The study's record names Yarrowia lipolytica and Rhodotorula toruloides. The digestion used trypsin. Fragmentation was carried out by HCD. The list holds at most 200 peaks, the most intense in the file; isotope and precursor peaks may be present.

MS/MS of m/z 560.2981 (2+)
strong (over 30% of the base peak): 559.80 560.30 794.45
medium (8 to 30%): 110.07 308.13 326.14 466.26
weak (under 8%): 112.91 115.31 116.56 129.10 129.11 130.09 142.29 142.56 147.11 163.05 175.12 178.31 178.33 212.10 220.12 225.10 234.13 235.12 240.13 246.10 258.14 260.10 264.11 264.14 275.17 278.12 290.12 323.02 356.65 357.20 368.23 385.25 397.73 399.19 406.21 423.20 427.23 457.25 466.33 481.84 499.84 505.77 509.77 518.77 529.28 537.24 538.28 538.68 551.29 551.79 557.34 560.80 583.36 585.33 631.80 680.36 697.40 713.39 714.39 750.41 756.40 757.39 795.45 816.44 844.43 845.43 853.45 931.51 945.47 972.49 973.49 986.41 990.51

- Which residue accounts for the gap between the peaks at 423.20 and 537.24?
  Gap of 114.04 observed, consistent with residue mass 114.04 for asparagine (N).

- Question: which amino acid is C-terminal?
  Arginine, symbol R.

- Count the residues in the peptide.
  Residues: 10.

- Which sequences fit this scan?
  - TSHPNPTPLR	confident

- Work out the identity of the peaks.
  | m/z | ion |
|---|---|
| 175.12 | y1 |
| 385.25 | y3 |
| 583.36 | y5 |
| 697.40 | y6 |
| 794.45 | y7 |
| 397.73 | y7++ |
| 931.51 | y8 |
| 466.26 | y8++ |
| 509.77 | y9++ |
| 326.14 | b3 |
| 423.20 | b4 |
| 537.24 | b5 |
| 945.47 | b9 |
| 368.23 | y3-NH3 |
| 680.36 | y6-NH3 |
| 457.25 | y8-H2O++ |
| 308.13 | b3-H2O |
| 551.29 | prec-H2O++ |
| 560.30 | prec++ |
| 212.10 | internal-PN |
| 225.10 | internal-SH |
| 235.12 | internal-HP |
| 110.07 | immonium H |
| 560.80 | prec++ iso1 |
| 795.45 | y7 iso1 |
Probably co-isolated: VRESIQMQK, charge 2, m/z 559.80; its peaks: y1 147.11, y2 275.17, y3 406.21, b5 585.33, b6 713.39, b7 844.43, b8 972.49